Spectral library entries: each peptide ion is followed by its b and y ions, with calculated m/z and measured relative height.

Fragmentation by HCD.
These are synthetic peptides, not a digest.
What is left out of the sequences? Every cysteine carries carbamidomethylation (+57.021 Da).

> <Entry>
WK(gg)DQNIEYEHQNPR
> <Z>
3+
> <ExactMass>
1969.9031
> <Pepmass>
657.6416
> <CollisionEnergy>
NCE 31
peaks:
175.119[7] (y1)
272.172[21] (y2)
326.170[26] (y5++)
386.215[18] (y3)
390.691[5] (y6++)
393.680[7] (b5++)
429.224[8] (b2)
472.223[21] (y7++)
514.273[28] (y4)
536.744[18] (y8++)
544.251[4] (b3)
593.286[12] (y9++)
650.307[14] (y10++)
651.332[58] (y5)
714.337[10] (y11++)
771.850[100] (y12++)
780.375[38] (y6)
786.353[20] (b5)
892.919[31] (y13++)
898.903[10] (b13++)
899.437[10] (b6)
943.438[56] (y7)
1028.480[6] (b7)
1072.481[47] (y8)
1185.565[9] (y9)
1299.608[4] (y10)
//

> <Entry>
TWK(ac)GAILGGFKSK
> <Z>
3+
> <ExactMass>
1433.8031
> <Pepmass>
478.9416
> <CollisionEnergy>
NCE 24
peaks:
147.113[2] (y1)
234.145[3] (y2)
283.668[3] (y5++)
288.134[18] (b2)
312.179[15] (y6++)
350.195[1] (b6++)
362.240[1] (y3)
368.721[23] (y7++)
406.737[3] (b7++)
425.263[3] (y8++)
458.240[7] (b3)
489.293[30] (y10++)
509.308[3] (y4)
515.261[2] (b4)
566.330[10] (y5)
574.345[100] (y11++)
586.298[24] (b5)
623.351[68] (y6)
667.385[12] (y12++)
699.382[28] (b6)
736.435[26] (y7)
849.519[3] (y8)
977.578[1] (y10)
//

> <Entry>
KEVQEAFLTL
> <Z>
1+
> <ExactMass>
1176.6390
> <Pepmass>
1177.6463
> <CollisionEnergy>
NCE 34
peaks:
233.150[6] (y2)
258.145[33] (b2)
346.234[3] (y3)
357.213[28] (b3)
485.272[29] (b4)
614.314[47] (b5)
685.352[86] (b6)
832.420[100] (b7)
945.504[65] (b8)
1046.552[26] (b9)
//

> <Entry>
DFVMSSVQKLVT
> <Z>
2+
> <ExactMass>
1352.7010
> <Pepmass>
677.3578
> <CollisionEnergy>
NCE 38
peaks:
120.066[11] (y1)
219.134[8] (y2)
263.103[100] (b2)
362.171[49] (b3)
460.313[7] (y4)
493.212[9] (b4)
580.244[4] (b5)
588.372[3] (y5)
667.276[3] (b6)
766.344[2] (b7)
861.504[2] (y8)
894.403[2] (b8)
992.544[2] (y9)
1022.498[1] (b9)
1135.582[10] (b10)
//

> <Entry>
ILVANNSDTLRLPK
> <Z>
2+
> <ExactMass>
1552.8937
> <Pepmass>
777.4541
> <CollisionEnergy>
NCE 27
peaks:
147.113[2] (y1)
227.175[74] (b2)
244.166[42] (y2)
326.244[27] (b3)
357.250[11] (y3)
397.281[9] (b4)
511.324[4] (b5)
513.351[14] (y4)
522.296[2] (y9++)
579.317[12] (y10++)
599.333[7] (b11++)
614.836[46] (y11++)
625.367[2] (b6)
626.435[5] (y5)
655.875[18] (b12++)
664.370[100] (y12++)
704.401[2] (b13++)
712.399[8] (b7)
720.912[31] (y13++)
727.482[23] (y6)
827.426[6] (b8)
842.509[10] (y7)
929.541[19] (y8)
1043.584[23] (y9)
1157.627[39] (y10)
1197.659[12] (b11)
1228.664[53] (y11)
1310.743[32] (b12)
1327.733[27] (y12)
1440.817[1] (y13)
//

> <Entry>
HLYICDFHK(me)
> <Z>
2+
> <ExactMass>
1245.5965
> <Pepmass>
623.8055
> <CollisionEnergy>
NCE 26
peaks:
161.128[5] (y1)
251.150[68] (b2)
414.214[5] (b3)
445.256[19] (y3)
555.276[7] (y8++)
720.313[15] (y5)
802.355[11] (b6)
833.397[17] (y6)
996.461[100] (y7)
1086.483[3] (b8)
1109.545[26] (y8)
//

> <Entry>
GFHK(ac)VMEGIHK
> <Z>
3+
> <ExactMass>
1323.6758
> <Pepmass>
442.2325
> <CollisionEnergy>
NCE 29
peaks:
147.113[34] (y1)
205.097[7] (b2)
227.642[12] (y4++)
284.172[83] (y2)
306.169[25] (b5++)
342.156[30] (b3)
357.684[45] (y6++)
397.256[7] (y3)
454.277[89] (y4)
512.262[92] (b4)
560.800[51] (y9++)
583.320[100] (y5)
611.330[94] (b5)
714.360[61] (y6)
742.370[20] (b6)
813.429[5] (y7)
//

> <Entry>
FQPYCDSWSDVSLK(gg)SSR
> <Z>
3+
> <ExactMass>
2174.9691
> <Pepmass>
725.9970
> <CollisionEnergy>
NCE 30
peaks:
175.119[5] (y1)
262.151[5] (y2)
276.134[57] (b2)
296.164[1] (y4++)
349.183[24] (y3)
352.706[3] (y5++)
396.222[8] (y6++)
445.756[4] (y7++)
546.786[2] (y9++)
591.321[27] (y4)
683.341[1] (y11++)
704.405[17] (y5)
740.855[1] (y12++)
791.437[59] (y6)
820.870[9] (y13++)
890.505[18] (y7)
898.340[4] (b7)
902.402[7] (y14++)
950.928[100] (y15++)
1005.532[17] (y8)
1092.564[37] (y9)
1278.644[11] (y10)
1286.478[2] (b10)
1365.676[9] (y11)
1480.703[6] (y12)
1640.733[6] (y13)
//

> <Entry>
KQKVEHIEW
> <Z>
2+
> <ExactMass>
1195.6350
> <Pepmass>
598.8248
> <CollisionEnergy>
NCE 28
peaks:
205.097[17] (y1)
257.161[4] (b2)
334.140[14] (y2)
375.716[5] (b6++)
385.256[4] (b3)
432.259[16] (b7++)
447.224[3] (y3)
484.324[5] (b4)
496.780[100] (b8++)
534.777[6] (y8++)
584.283[10] (y4)
613.367[7] (b5)
713.325[8] (y5)
750.426[15] (b6)
812.394[8] (y6)
863.510[41] (b7)
940.489[24] (y7)
992.552[11] (b8)
1068.547[12] (y8)
//

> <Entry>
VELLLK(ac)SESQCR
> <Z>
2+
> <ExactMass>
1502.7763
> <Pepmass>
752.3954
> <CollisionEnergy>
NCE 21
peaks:
175.119[7] (y1)
229.118[24] (b2)
335.150[20] (y2)
342.202[42] (b3)
455.286[37] (b4)
463.208[14] (y3)
468.714[2] (y7++)
525.256[9] (y8++)
550.240[31] (y4)
568.370[28] (b5)
581.798[18] (y9++)
638.340[49] (y10++)
679.283[23] (y5)
702.861[5] (y11++)
738.476[48] (b6)
766.315[100] (y6)
825.508[9] (b7)
936.420[69] (y7)
954.551[8] (b8)
1041.583[4] (b9)
1049.504[49] (y8)
1162.589[18] (y9)
1169.641[5] (b10)
1275.673[8] (y10)
1329.672[4] (b11)
//

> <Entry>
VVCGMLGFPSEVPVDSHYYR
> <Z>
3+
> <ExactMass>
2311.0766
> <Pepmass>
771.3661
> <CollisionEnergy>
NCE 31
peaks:
175.119[5] (y1)
199.144[10] (b2)
338.182[3] (y2)
359.175[8] (b3)
363.172[2] (y5++)
416.196[6] (b4)
420.685[1] (y6++)
470.220[3] (y7++)
501.246[3] (y3)
518.746[27] (y8++)
547.237[4] (b5)
568.280[4] (y9++)
638.305[5] (y4)
676.318[1] (y11++)
717.342[3] (b7)
724.844[24] (y12++)
725.337[39] (y5)
798.378[4] (y13++)
826.889[3] (y14++)
840.363[11] (y6)
864.411[5] (b8)
883.431[2] (y15++)
939.432[5] (y7)
1036.485[100] (y8)
1135.553[11] (y9)
1264.596[4] (y10)
1351.628[6] (y11)
1448.680[22] (y12)
1595.749[2] (y13)
1652.770[2] (y14)
//

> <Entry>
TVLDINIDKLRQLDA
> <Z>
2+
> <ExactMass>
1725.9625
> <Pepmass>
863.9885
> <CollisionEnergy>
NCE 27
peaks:
201.123[52] (b2)
314.207[15] (b3)
429.234[40] (b4)
542.318[14] (b5)
602.326[26] (y5)
649.875[46] (y11++)
707.388[25] (y12++)
715.410[17] (y6)
761.951[17] (b13++)
763.930[100] (y13++)
769.445[16] (b7)
819.465[96] (b14++)
843.505[33] (y7)
958.532[37] (y8)
1071.616[26] (y9)
1185.659[50] (y10)
1298.743[25] (y11)
//

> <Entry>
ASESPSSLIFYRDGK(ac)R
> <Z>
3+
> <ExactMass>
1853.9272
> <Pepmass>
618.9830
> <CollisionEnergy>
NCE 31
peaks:
159.076[8] (b2)
175.119[2] (y1)
288.119[2] (b3)
375.151[3] (b4)
402.246[8] (y3)
492.257[4] (y7++)
517.273[5] (y4)
548.799[6] (y8++)
605.341[5] (y9++)
648.857[11] (y10++)
692.373[21] (y11++)
740.899[100] (y12++)
784.415[57] (y13++)
848.936[33] (y14++)
892.452[9] (y15++)
//